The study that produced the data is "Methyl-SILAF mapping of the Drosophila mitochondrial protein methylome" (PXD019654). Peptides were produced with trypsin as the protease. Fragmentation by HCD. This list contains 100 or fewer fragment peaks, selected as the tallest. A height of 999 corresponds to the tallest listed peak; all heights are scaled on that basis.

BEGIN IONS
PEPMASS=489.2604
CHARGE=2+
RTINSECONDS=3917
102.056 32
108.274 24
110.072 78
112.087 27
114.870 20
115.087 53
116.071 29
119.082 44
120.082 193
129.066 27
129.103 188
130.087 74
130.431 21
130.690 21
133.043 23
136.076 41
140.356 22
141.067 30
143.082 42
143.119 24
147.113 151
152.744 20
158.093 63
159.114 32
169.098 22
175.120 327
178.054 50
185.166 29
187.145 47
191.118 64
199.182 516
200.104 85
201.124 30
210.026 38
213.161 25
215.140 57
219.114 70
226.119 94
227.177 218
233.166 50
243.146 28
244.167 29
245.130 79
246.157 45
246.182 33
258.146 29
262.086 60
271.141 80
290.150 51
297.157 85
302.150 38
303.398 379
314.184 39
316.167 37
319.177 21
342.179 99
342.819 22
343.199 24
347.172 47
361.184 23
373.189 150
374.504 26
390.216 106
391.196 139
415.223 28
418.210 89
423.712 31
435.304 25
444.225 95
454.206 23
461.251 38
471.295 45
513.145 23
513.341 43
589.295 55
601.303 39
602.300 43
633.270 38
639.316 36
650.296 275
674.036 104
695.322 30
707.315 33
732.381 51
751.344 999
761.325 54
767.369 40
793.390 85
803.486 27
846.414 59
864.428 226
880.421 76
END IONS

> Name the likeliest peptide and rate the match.
ILTC[+57.0215]VTDR - firm

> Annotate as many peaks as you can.
y1: 175.120
y2: 290.150
y3: 391.196
y5: 650.296
y6: 751.344
y7: 864.428
b2: 227.177
y1-NH3: 158.093
y5-NH3: 633.270
y7-H2O: 846.414
y7-H2O^2: 423.712
a2: 199.182
internal-LT-CO: 187.145
internal-VT: 201.124
internal-LT: 215.140
internal-TC[+57.0215]: 262.086
Imm-R-NH3: 112.087
Imm-C(cam): 133.043

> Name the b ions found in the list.
b2.

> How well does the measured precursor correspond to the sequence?
The theoretical m/z is 489.2579, which gives an error of +5.2 ppm.

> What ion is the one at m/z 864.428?
The peak at m/z 864.428 belongs to y7, i.e. the last 7 residues (LTCVTDR), charge 1+.

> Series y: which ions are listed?
y1, y2, y3, y5, y6 and y7.